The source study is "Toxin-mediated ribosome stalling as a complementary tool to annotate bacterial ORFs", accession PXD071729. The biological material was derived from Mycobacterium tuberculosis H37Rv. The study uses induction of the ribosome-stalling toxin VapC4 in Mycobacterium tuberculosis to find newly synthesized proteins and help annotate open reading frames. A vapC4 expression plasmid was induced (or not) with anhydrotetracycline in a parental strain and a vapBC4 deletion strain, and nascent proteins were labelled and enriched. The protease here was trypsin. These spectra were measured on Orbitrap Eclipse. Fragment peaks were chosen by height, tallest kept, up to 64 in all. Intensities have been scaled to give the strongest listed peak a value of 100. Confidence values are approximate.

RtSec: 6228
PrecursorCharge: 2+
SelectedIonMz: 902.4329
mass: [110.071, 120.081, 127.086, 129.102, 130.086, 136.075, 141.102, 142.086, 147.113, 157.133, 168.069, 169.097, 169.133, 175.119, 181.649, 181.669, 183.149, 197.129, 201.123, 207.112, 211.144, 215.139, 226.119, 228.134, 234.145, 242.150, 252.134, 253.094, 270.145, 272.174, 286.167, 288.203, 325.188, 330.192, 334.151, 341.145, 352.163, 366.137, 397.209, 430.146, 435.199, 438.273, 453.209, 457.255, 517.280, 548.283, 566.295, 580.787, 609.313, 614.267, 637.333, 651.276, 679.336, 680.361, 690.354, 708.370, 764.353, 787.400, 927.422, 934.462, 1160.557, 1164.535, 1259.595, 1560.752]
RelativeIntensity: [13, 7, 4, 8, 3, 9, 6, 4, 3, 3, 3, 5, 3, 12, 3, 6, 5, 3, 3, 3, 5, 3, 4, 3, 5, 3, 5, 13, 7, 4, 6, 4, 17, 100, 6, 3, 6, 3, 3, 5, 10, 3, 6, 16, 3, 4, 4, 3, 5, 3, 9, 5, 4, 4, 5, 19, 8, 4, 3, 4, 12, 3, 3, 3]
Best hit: NLPATM(ox)PEHASELYSK - fairly high, 85%
Modifications: oxidation on M6
Precursor error: +0.2 ppm
Cleavages seen: 7 of 15
Source protein: NAD(P) transhydrogenase subunit alpha part 1 (pntAa, P96832)
Species: Mycobacterium tuberculosis
Measured neutral mass: 1802.851 Da
Termini: one end was not made by the enzyme
Residues the ladder does not order: N1-L2, A4-M6, P7-E8, H9-L13
Identified fragments: 110.07 [imm(H)], 129.10 [y_1-18], 130.09 [y_1-17], 136.08 [imm(Y)], 147.11 [y_1], 228.13 [b_2], 234.15 [y_2], 252.13 [int(PAT-18)], 270.15 [int(PAT)], 325.19 [b_3], 397.21 [y_3], 435.20 [int(PEHA)], 580.79 [y_10^2], 651.28 [int(PEHASE)], 934.46 [y_8], 1160.56 [y_10]